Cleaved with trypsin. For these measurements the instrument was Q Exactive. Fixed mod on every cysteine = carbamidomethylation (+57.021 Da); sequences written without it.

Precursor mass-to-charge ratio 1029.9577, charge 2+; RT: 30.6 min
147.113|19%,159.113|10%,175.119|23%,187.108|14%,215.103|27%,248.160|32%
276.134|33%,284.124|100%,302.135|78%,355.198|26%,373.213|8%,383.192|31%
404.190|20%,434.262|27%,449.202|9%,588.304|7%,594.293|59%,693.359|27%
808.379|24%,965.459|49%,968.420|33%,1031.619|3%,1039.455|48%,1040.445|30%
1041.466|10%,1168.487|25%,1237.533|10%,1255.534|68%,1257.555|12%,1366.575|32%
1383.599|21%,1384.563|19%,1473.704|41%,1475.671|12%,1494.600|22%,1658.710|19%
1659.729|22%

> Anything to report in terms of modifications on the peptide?
Nope.

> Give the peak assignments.
147.113: y1 | 248.160: y2 | 434.262: y4 | 594.293: y5 | 693.359: y6 | 808.379: y7 | 968.420: y8 | 1039.455: y9 | 1168.487: y10 | 1255.534: y11 | 1383.599: y12 | 1658.710: y14 | 215.103: b2 | 302.135: b3 | 1366.575: b12 | 1237.533: y11-18 | 1494.600: y13-17 | 284.124: b3-18 | 383.192: b4-18 | 187.108: a2 | 276.134: internal-FQ | 449.202: internal-DSVF

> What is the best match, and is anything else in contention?
VDSVFQQSEACDVCSVTK (prob. 0.99)

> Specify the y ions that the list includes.
y1, y2, y4, y5, y6, y7, y8, y9, y10, y11, y12 and y14.

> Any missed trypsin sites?
No, none.